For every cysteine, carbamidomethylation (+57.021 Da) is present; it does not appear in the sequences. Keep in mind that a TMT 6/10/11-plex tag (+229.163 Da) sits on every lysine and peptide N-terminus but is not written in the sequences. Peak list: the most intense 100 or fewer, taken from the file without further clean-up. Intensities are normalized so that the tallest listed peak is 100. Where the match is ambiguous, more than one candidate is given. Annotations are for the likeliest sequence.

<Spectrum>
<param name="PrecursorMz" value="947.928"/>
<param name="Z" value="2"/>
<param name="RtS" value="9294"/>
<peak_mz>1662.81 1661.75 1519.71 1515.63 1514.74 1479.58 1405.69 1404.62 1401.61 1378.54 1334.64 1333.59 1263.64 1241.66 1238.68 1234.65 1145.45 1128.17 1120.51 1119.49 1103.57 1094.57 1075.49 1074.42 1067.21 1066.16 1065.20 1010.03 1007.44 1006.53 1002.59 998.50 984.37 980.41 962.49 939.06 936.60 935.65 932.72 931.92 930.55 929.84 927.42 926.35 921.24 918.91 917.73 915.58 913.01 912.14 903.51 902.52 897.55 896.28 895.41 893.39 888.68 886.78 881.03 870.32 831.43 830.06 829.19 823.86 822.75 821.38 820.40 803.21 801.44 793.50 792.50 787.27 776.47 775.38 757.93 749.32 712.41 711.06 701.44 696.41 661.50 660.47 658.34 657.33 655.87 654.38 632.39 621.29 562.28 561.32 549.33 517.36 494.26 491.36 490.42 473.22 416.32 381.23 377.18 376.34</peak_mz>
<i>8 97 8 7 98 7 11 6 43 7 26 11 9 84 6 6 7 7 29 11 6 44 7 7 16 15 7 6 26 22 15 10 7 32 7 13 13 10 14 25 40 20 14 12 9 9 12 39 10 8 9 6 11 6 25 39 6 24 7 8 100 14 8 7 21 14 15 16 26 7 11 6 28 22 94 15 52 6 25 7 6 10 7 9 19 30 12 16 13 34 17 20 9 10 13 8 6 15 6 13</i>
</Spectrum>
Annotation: [(381.23, "y3 +FQS"), (494.26, "y4 +L"), (654.38, "y5 +C"), (801.44, "y6 +F"), (915.58, "y7 +N"), (1002.59, "y8 +S"), (1103.57, "y9 +T"), (1263.64, "y10 +C"), (1378.54, "y11 +D"), (1479.58, "y12 +T"), (416.32, "b2 +SV"), (517.36, "b3 +T"), (632.39, "b4 +D"), (792.50, "b5 +C"), (893.39, "b6 +T"), (980.41, "b7 +S"), (1094.57, "b8 +N"), (1241.66, "b9 +F"), (1401.61, "b10 +C"), (1514.74, "b11 +L"), (1661.75, "b12 +F"), (962.49, "b7-18"), (939.06, "p-18(2+)"), (793.50, "b5 M+1"), (1515.63, "b11 M+1"), (1662.81, "b12 M+1")]
Best candidate: SVTDCTSNFCLFQS (confident, 99%)
Chemical formula: C77[13C]4H124N19[15N]O28S2 | Monoisotopic mass: 1893.8440 Da | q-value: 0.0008 | Protein match: Serotransferrin (TF, Q29443) | Protein positions: 637-650 | Protein's organism: Bos taurus | Measured neutral mass: 1893.841 Da | Stretches of unproven order: S1-V2, Q13-S14

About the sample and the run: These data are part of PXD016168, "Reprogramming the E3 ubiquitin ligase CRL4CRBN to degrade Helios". Organism: Homo sapiens. Conditions of this sample: run type: fraction series; strain: Jurkat; material: cells; health: T-cell acute lymphoblastic leukemia cell line; time: 4 hours; tmt channels: vehicle (DMSO) x3, ALV1 1 µM, ALV2 1 µM; fraction: 24. The enzyme used for digestion was trypsin. Precursors were fragmented using CID; instrument: Orbitrap Fusion Lumos. Fragment masses are of low resolution, good to about 0.5 m/z.